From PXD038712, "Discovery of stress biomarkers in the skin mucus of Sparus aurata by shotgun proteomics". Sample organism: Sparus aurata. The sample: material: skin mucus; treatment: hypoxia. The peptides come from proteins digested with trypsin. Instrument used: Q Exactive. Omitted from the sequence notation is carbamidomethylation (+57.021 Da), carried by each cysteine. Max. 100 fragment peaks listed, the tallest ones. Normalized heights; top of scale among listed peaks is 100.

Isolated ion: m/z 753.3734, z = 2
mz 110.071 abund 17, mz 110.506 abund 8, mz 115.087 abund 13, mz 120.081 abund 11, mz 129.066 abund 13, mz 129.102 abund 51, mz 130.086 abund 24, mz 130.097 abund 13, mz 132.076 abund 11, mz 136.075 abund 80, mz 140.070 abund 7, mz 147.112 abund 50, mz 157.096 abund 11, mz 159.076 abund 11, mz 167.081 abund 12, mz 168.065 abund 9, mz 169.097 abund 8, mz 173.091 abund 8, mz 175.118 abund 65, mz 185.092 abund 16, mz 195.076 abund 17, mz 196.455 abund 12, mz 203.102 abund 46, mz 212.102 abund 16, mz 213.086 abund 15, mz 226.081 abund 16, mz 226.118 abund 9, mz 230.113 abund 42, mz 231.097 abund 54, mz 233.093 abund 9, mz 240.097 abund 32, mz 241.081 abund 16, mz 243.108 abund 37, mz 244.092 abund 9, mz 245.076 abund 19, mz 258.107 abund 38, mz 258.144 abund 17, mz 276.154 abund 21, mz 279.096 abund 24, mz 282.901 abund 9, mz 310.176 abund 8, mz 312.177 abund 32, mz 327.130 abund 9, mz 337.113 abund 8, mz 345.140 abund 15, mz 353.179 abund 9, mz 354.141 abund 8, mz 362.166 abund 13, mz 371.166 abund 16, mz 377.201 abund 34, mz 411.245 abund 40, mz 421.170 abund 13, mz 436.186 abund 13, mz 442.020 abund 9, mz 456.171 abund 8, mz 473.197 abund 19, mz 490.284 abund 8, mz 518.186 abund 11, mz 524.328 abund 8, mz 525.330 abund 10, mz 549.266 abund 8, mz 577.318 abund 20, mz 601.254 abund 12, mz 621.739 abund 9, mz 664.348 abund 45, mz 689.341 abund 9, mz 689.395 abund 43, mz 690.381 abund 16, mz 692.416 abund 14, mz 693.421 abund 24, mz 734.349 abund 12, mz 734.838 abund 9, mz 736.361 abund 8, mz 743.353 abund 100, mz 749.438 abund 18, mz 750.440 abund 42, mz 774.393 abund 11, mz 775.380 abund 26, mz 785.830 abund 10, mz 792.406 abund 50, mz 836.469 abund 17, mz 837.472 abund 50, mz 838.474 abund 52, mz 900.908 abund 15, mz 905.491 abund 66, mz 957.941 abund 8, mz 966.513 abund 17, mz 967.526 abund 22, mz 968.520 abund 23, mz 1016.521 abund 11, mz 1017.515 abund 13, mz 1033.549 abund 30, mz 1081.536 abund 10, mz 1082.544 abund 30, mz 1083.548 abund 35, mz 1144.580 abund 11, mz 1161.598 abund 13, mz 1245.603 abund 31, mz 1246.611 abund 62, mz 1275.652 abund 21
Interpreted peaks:
ion	m/z
y1-H2O	129.102
y1-NH3	130.086
y1	147.112
a2	203.102
b2-H2O	213.086
b2	231.097
y2-H2O	258.144
y2	276.154
b3-H2O	327.130
b3	345.140
int. NQQ	371.166
y3	377.201
b4-NH3	456.171
b4	473.197
y4	490.284
y5	577.318
b5	601.254
y6	664.348
y7-H2O	774.393
y7-NH3	775.380
y7	792.406
y8	905.491
y9-NH3	1016.521
y9	1033.549
y10-NH3	1144.580
y10	1161.598
y11	1275.652
Leading candidate: TENQQLQSSLTEK
Confidence: high, 99%
Molecular formula: C61H104N18O26
Calculated mass: 1504.7369 Da
Error: -3.1 ppm
Explained intensity: 32%
Bond coverage: 11 of 12
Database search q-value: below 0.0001
Protein: Rab GTPase-binding effector protein 1 (RABEP1, A0A671VKN7)
Measured neutral mass: 1504.732 Da